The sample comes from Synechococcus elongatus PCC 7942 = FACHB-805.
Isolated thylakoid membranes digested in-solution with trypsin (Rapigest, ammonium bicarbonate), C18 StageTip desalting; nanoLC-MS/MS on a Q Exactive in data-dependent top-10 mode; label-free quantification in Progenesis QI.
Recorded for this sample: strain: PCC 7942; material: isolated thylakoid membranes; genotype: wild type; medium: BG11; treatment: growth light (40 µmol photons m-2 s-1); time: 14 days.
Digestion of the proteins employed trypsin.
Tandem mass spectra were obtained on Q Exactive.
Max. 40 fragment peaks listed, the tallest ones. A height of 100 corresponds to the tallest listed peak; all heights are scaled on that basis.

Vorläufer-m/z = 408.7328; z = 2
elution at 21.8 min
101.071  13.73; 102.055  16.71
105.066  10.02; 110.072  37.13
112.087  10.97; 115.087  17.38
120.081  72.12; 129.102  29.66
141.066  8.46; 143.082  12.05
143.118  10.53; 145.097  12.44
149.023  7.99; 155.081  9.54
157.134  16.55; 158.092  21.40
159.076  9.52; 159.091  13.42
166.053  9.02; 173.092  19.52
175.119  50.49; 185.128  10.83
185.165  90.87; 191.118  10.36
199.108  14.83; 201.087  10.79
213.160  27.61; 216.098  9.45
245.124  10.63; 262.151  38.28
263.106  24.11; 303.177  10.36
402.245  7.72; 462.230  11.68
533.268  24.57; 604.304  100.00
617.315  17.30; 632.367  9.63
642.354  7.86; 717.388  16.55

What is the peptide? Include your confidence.
VLAAAESR
Probability correct: 0.99

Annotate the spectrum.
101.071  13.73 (none); 102.055  16.71 (imm E)
105.066  10.02 (none); 110.072  37.13 (none)
112.087  10.97 (imm R-NH3); 115.087  17.38 (AA-CO internal)
120.081  72.12 (none); 129.102  29.66 (none)
141.066  8.46 (none); 143.082  12.05 (AA internal)
143.118  10.53 (none); 145.097  12.44 (none)
149.023  7.99 (none); 155.081  9.54 (none)
157.134  16.55 (LA-CO internal); 158.092  21.40 (y1-NH3)
159.076  9.52 (none); 159.091  13.42 (none)
166.053  9.02 (none); 173.092  19.52 (AE-CO internal)
175.119  50.49 (y1); 185.128  10.83 (LA internal)
185.165  90.87 (a2); 191.118  10.36 (none)
199.108  14.83 (none); 201.087  10.79 (AE internal)
213.160  27.61 (b2); 216.098  9.45 (none)
245.124  10.63 (y2-NH3); 262.151  38.28 (y2)
263.106  24.11 (none); 303.177  10.36 (none)
402.245  7.72 (none); 462.230  11.68 (y4)
533.268  24.57 (y5); 604.304  100.00 (y6)
617.315  17.30 (none); 632.367  9.63 (none)
642.354  7.86 (none); 717.388  16.55 (y7)

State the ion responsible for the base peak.
The identity of the m/z 604.304 peak is y6: the last 6 residues (AAAESR), charge 1+.

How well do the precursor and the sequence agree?
That is an error of +1.1 ppm, since the calculated m/z is 408.7323.